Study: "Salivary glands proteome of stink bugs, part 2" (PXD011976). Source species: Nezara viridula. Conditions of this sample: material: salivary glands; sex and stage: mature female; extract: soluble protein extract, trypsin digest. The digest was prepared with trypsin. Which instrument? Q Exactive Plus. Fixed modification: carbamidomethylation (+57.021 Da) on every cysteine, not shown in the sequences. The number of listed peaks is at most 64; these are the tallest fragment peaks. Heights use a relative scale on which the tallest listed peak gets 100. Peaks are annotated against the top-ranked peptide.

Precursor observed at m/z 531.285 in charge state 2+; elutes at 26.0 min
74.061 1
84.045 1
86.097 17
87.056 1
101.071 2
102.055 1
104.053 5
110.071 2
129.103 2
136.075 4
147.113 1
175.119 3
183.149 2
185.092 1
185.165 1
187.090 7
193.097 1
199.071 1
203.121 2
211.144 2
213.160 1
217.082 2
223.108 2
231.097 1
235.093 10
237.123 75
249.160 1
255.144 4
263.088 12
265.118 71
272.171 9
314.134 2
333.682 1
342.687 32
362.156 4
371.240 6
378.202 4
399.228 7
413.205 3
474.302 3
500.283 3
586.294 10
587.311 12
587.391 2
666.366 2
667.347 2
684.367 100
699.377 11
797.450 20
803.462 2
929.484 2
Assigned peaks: y(1) +R (175.119), y(2) +P (272.171), y(3) +V (371.240), y(4) +E (500.283), y(5) +S (587.311), y(6) +P (684.367), y(6)^2 (342.687), y(7) +L (797.450), y(7)^2 (399.228), b(2) +TY (265.118), b(3) +L (378.202), y(2)-NH3 (255.144), y(6)-NH3 (667.347), y(6)-H2O^2 (333.682), a(1) (74.061), a(2) (237.123), int. LP-CO (183.149), int. PS (185.092), int. SE-H2O (199.071), int. LP (211.144), int. SE (217.082), int. PSE (314.134), int. PSEV (413.205), imm. E-H2O (84.045), imm. L/I (86.097), imm. E (102.055), imm. Y (136.075)
Best match: TYLPSEVPR
Certainty: confident
Mods: none
Elemental formula: C48H76N12O15
Calculated mass: 1060.5553 Da
Explained intensity: 82%
Backbone bonds with an ion: 7 of 8
Protein match: Coatomer subunit beta' (NEZAVI_LOCUS5957, A0A9P0ML86)
Organism: Nezara viridula
Measured neutral mass: 1060.555 Da
Order not shown by the fragments: T1-Y2